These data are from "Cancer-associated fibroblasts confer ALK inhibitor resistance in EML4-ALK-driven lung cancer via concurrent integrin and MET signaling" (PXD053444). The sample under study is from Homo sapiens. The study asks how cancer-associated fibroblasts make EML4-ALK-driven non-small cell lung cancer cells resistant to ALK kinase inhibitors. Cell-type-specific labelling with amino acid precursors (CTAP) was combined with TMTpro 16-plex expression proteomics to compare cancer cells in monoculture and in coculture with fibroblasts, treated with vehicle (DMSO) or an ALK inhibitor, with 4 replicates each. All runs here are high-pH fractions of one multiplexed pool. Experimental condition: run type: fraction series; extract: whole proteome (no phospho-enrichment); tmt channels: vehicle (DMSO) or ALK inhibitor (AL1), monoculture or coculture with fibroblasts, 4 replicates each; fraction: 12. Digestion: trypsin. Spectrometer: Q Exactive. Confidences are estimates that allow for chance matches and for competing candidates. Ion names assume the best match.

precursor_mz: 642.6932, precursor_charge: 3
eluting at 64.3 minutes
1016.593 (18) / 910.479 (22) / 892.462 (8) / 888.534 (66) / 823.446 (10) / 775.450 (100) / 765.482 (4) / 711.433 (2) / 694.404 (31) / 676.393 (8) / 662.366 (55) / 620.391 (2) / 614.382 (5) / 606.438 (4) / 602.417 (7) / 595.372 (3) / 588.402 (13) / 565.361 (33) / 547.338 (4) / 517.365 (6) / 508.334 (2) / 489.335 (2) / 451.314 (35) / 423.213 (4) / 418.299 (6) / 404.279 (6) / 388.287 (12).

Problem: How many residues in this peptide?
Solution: 11 residues in total.

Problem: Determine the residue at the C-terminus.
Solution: K = lysine.

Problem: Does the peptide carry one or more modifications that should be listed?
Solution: Yes, the peptide is modified: a TMTpro tag on the N-terminus and a TMTpro tag on K11.

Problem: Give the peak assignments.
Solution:
y(1) +K[TMTpro]	451.314
y(2) +N	565.361
y(3) +E	694.404
y(4) +E	823.446
y(5) +S	910.479
b(1) +[TMTpro]-I	418.299
b(2) +E	547.338
b(3) +D	662.366
b(4) +L	775.450
b(5) +L	888.534
b(6) +Q	1016.593
y(3)-H2O	676.393
y(5)-H2O	892.462

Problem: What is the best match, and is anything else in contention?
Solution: [TMTpro]-IEDLLQSEENK[TMTpro] [0.99]

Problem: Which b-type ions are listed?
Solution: b1, b2, b3, b4, b5 and b6.